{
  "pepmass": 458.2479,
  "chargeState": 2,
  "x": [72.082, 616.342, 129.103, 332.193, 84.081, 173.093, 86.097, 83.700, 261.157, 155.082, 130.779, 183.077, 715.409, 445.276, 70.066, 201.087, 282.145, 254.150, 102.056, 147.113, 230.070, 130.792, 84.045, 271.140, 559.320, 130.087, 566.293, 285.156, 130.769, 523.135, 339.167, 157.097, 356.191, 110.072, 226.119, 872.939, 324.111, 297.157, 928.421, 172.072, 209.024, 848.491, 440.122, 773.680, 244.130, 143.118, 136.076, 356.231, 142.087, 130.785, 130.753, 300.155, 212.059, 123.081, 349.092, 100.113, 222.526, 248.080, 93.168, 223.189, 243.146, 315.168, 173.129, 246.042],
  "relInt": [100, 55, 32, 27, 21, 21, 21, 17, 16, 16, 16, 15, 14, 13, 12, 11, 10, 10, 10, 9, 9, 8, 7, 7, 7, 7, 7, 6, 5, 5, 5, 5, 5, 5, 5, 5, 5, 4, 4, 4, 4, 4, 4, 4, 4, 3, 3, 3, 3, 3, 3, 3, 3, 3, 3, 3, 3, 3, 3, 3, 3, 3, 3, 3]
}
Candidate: EAVGNIANK (confidence 99%)
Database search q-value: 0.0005; Source protein: Filamin-B (FLNB, O75369); Protein positions: 365-373; Stretches of unproven order: E1-A2
Annotation:
immonium V 72.082
y6 616.342
y1-H2O 129.103
y3 332.193
immonium K-NH3 84.081
a2 173.093
immonium L/I 86.097
y2 261.157
b2-H2O 183.077
y7 715.409
y4 445.276
b2 201.087
b3-H2O 282.145
a1 102.056
y1 147.113
immonium E-H2O 84.045
internal-VGN 271.140
y5 559.320
y1-NH3 130.087
b6-H2O 566.293
internal-GNI 285.156
b4-H2O 339.167
internal-VG 157.097
internal-GNIA 356.191
internal-GN 172.072
y2-NH3 244.130
b3 300.155
y2-H2O 243.146
y3-NH3 315.168

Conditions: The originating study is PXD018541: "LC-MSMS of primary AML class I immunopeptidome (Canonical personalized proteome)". The sample is from Homo sapiens. Recorded for this sample: material: leukemic blasts; clinical group: acute myeloid leukemia; extract: MHC class I peptides. The peptides were analyzed without enzymatic digestion. The spectra were recorded on Q Exactive HF.